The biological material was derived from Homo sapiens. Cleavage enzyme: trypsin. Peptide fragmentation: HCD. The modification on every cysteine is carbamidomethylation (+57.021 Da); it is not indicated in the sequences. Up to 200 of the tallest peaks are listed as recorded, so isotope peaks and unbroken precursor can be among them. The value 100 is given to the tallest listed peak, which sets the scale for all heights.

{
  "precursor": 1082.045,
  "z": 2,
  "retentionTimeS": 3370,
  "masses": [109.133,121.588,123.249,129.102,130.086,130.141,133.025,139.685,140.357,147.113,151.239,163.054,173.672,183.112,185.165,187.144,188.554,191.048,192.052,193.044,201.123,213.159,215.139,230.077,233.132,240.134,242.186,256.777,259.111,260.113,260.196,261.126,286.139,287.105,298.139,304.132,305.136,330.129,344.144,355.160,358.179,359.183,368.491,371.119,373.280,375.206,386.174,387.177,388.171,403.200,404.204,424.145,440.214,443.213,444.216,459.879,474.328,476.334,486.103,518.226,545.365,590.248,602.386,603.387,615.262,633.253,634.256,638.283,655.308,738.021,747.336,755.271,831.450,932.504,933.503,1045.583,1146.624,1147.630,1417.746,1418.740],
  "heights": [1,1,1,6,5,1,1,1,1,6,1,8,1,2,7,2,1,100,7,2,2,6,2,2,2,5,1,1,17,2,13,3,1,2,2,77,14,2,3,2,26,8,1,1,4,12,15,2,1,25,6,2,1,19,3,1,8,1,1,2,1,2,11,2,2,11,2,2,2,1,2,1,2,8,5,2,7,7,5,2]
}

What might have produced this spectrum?
1) [Carbamyl]-M[Oxidation]LVDDIGDVTITNDGATILK - 99%

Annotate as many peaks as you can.
147.113 y1 | 260.196 y2 | 373.280 y3 | 474.328 y4 | 545.365 y5 | 602.386 y6 | 831.450 y8 | 932.504 y9 | 1045.583 y10 | 1146.624 y11 | 1417.746 y14 | 191.048 b1 | 304.132 b2 | 403.200 b3 | 518.226 b4 | 633.253 b5 | 129.102 y1-18 | 130.086 y1-17 | 242.186 y2-18 | 240.134 b2-64 | 163.054 a1 | 375.206 a3 | 183.112 internal VT-18 | 185.165 internal LV-28 | 187.144 internal TI-28 | 201.123 internal VT | 213.159 internal LV | 215.139 internal TI | 230.077 internal ND | 286.139 internal DIG | 330.129 internal VDD | 344.144 internal DDI | 443.213 internal LVDD | 192.052 b1 isotope | 305.136 b2 isotope | 404.204 b3 isotope | 444.216 internal LVDD isotope | 603.387 y6 isotope | 634.256 b5 isotope | 933.503 y9 isotope | 1147.630 y11 isotope | 1418.740 y14 isotope